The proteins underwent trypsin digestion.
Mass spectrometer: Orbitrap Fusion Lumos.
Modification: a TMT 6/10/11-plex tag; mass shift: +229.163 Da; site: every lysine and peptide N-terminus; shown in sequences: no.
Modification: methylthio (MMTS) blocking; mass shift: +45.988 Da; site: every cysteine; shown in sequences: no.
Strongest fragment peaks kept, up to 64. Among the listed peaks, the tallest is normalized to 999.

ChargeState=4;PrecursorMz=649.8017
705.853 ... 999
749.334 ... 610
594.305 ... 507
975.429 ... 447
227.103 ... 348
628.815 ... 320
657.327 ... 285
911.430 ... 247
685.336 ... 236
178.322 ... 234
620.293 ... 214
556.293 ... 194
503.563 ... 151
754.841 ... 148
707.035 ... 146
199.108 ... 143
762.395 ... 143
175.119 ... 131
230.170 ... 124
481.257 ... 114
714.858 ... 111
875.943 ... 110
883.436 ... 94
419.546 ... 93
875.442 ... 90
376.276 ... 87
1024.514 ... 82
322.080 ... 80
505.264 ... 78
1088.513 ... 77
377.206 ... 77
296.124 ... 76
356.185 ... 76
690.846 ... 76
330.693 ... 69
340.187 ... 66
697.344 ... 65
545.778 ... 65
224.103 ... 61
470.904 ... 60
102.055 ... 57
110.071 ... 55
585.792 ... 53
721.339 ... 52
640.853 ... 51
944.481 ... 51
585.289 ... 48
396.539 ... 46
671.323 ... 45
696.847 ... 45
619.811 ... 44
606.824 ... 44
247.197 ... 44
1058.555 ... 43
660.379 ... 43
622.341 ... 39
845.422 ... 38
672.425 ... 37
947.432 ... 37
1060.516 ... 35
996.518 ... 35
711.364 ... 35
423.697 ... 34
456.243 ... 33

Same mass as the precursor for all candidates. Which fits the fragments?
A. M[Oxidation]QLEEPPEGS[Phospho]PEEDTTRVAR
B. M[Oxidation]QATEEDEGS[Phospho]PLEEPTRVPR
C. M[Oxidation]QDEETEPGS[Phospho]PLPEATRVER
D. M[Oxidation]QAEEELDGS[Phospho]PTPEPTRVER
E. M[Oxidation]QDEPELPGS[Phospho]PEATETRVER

M[Oxidation]QDEPELPGS[Phospho]PEATETRVER (E). Matched fragment ions of the b and y series: 3 for A, 3 for B, 7 for C, 5 for D and 15 for E.

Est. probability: 0.99
Peak labels: 175.12 is y1, 660.38 is y5, 330.69 is y5²⁺, 481.26 is y8²⁺, 545.78 is y9²⁺, 594.31 is y10²⁺, 396.54 is y10³⁺, 754.84 is y13²⁺, 503.56 is y13³⁺, 377.21 is b1, 505.26 is b2, 620.29 is b3, 749.33 is b4, 975.43 is b6, 1088.51 is b7, 944.48 is y8-NH3, 585.79 is y10-NH3²⁺, 628.82 is y11-H3PO4²⁺, 657.33 is y12-H3PO4²⁺, 705.85 is y13-H3PO4²⁺, 762.40 is y14-H3PO4²⁺, 875.44 is y16-H3PO4²⁺, 556.29 is b3-CH4SO, 685.34 is b4-CH4SO, 911.43 is b6-CH4SO, 1024.51 is b7-CH4SO, 721.34 is a4, 947.43 is a6, 1060.52 is a7, 199.11 is internal-EP-CO, 227.10 is internal-EP, 322.08 is internal-PGS[Phospho], 340.19 is internal-PEL, 102.06 is E immonium, 230.17 is whole tag, 875.94 is y16-H3PO4²⁺+i